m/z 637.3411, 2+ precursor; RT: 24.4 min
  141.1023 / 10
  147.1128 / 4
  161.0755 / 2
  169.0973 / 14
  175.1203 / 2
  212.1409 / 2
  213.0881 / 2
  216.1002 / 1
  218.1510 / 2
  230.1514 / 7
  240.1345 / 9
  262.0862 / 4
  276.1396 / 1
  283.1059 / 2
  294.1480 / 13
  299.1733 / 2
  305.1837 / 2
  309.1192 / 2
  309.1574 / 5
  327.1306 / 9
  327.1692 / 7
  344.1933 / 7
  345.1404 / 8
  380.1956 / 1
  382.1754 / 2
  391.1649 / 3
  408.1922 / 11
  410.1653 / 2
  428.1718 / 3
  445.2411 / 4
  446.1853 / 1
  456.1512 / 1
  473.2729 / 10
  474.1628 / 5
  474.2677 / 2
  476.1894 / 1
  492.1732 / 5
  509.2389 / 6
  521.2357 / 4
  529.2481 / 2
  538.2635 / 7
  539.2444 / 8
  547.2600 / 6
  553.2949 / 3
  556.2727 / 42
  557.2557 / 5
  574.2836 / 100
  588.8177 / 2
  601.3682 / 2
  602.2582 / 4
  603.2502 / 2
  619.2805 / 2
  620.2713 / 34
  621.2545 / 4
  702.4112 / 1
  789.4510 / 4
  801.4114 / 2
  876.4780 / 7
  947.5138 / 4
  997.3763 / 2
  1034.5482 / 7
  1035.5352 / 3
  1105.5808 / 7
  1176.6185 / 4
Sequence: PAASASSTKPASAK - almost certain
PTMs: none | Molecular formula: C53H92N16O20 | Theoretical neutral mass: 1272.6674 Da | Matched intensity: 25% | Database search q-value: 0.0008 | Observed mass: 1272.668 Da | Residues the ladder does not order: P10-A11
Assigned peaks: 141.1023 is a2 | 147.1128 is y1 | 169.0973 is b2 | 212.1409 is a3 | 218.1510 is y2 | 240.1345 is b3 | 299.1733 is a4 | 305.1837 is y3 | 309.1574 is b4-18 | 327.1692 is b4 | 380.1956 is b5-18 | 473.2729 is y5 | 474.2677 is y10(2+) | 553.2949 is y12(2+) | 588.8177 is y13(2+) | 601.3682 is y6 | 702.4112 is y7 | 789.4510 is y8 | 801.4114 is b9 | 876.4780 is y9 | 947.5138 is y10 | 1034.5482 is y11 | 1105.5808 is y12 | 1176.6185 is y13

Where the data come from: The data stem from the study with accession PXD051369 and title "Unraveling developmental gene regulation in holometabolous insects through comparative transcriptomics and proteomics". Sample: Bombyx mori. Conditions of this sample: material: whole animal; time: egg, freshly laid (white); stage: egg. Proteins were subjected to digestion with trypsin. Setup: Orbitrap Exploris 480, HCD.